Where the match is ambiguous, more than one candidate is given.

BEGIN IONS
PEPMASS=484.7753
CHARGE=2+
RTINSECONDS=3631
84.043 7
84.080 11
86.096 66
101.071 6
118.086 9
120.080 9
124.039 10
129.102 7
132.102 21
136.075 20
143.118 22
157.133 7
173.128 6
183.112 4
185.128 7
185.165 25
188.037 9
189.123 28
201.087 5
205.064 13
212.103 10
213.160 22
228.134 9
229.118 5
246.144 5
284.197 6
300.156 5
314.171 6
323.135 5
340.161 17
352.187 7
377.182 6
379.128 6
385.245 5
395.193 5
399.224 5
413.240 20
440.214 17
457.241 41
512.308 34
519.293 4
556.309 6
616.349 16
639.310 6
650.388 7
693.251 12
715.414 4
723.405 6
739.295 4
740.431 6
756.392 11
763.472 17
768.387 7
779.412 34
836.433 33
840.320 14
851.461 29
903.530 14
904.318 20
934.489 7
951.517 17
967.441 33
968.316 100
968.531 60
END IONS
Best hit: VLAEVPNQV (confident)
Modifications: none | Elemental formula: C43H73N11O14 | Mass error: +2.3 ppm | Explained intensity: 36% | Bonds covered: 6 of 8 | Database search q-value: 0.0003 | From protein: Copine-4 (CPNE4, Q96A23) | Residues: 523-531 | Neutral mass: 967.536 Da | Residues the ladder does not order: V1-L2, P6-N7
Peak identities: {"E-H2O immonium": 84.04, "L/I immonium": 86.10, "Q immonium": 101.07, "y1": 118.09, "a2": 185.17, "b2": 213.16, "y2-H2O": 228.13, "y2-NH3": 229.12, "y2": 246.14, "b3": 284.20, "internal AEV": 300.16, "internal LAE": 314.17, "internal PNQ": 340.16, "a4": 385.25, "b4": 413.24, "y4-NH3": 440.21, "y4": 457.24, "b5": 512.31, "y5": 556.31, "b7": 723.41, "y7": 756.39, "b8": 851.46}

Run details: The origin of the sample is Homo sapiens. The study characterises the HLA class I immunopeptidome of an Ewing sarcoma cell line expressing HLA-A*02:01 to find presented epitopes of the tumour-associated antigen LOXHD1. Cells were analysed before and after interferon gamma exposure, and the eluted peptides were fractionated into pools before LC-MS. Sample conditions: run type: fraction series; strain: SK-N-MC expressing HLA-A*02:01; material: cells; health: Ewing sarcoma; treatment: untreated; extract: HLA class I peptides (bb7.2 immunoprecipitation); fraction: 6. Keep in mind that nobody digested this sample with a protease before measuring it. Run on Orbitrap Fusion.